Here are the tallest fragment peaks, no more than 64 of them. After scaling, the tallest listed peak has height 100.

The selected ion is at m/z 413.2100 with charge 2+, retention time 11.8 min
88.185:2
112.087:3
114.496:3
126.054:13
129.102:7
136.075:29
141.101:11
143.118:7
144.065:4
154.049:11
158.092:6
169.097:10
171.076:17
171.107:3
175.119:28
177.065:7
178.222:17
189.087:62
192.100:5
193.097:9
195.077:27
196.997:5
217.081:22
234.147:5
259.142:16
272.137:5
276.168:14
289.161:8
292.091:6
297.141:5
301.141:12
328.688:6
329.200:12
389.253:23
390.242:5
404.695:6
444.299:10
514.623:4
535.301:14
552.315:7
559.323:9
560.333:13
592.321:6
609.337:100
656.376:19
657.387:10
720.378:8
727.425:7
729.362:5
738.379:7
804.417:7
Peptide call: SEGYLTR
Estimated confidence: almost certain
Alternatives: -
PTMs: none
Molecular formula: C35H56N10O13
Theoretical neutral mass: 824.4028 Da
Bond coverage: 6 of 6
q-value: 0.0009
Order not fixed by the main ion series: none
Peak annotations:
- imm. R-NH3, 112.087
- imm. Y, 136.075
- y1-NH3, 158.092
- y1, 175.119
- a2, 189.087
- b2, 217.081
- y2-NH3, 259.142
- y2, 276.168
- y3, 389.253
- parent-NH3++, 404.695
- y4, 552.315
- y5, 609.337
- y6, 738.379

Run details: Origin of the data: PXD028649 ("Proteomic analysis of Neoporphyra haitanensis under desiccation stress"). Taxonomy: Pyropia haitanensis. Protein cleavage by trypsin. MS instrument: Orbitrap Fusion Lumos | fragmentation: HCD.